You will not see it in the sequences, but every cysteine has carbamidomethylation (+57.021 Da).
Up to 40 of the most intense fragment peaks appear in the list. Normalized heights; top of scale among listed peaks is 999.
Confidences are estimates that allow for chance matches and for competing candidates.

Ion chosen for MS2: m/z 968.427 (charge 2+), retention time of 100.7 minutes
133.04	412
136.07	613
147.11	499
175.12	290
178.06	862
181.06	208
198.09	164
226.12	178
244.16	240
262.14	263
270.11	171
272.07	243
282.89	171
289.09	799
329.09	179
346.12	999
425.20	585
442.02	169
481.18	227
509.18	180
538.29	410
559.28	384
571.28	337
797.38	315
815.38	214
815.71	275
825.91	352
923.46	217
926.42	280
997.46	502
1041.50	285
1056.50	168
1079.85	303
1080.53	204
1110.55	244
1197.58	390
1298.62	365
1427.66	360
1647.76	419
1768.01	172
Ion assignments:
  147.11 y1 +K
  262.14 y2 +D
  425.20 y3 +Y
  538.29 y4 +I
  797.38 y6 +CV
  926.42 y7 +E
  997.46 y8 +A
  1110.55 y9 +L
  1197.58 y10 +S
  1298.62 y11 +T
  1427.66 y12 +E
  1647.76 y14 +GY
  289.09 b2 +CQ
  346.12 b3 +G
  509.18 b4 +Y
  815.38 y14-H2O^2
  272.07 b2-NH3
  329.09 b3-NH3
  133.04 a1
  481.18 a4
  136.07 Imm-Y
ID: CQGYETSLAECVIYDK (very high)
Modifications: only the fixed ones
Monoisotopic mass: 1934.8390 Da
Intensity explained: 62%
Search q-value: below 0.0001
Precursor neutral mass: 1934.839 Da
Stretches of unproven order: C1-Q2, C11-V12

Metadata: In terms of species, the sample is from Sparus aurata. Proteins were digested with trypsin. Acquired on Q Exactive.